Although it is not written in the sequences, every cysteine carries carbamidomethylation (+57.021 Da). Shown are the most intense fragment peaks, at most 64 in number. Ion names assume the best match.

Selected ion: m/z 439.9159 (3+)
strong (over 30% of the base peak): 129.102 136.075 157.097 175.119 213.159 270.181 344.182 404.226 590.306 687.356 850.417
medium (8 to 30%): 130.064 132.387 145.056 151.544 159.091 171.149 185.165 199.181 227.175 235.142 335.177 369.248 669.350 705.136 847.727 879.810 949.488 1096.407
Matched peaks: 129.102 is a1, 136.075 is imm Y, 157.097 is b1, 159.091 is imm W, 175.119 is y1, 185.165 is int(LV-CO), 213.159 is int(LV), 270.181 is b2, 335.177 is y5-H2O(2+), 344.182 is y5(2+), 369.248 is b3, 404.226 is y3, 590.306 is y4, 669.350 is y5-H2O, 687.356 is y5, 850.417 is y6, 949.488 is y7
Shortlist:
#1 (+43.01)-LLVVYPWTQR, 85%
Mods: carbamylation on the N-terminus; Chemical formula: C63H96N16O15; Explained intensity: 82%; Cleavages seen: 8 of 9; Observed mass: 1316.726 Da; Order not fixed by the main ion series: T8-Q9

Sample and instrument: This sample is of Homo sapiens origin. Protein digestion was performed with trypsin. The instrument was LTQ Orbitrap Elite, and the fragmentation method was HCD.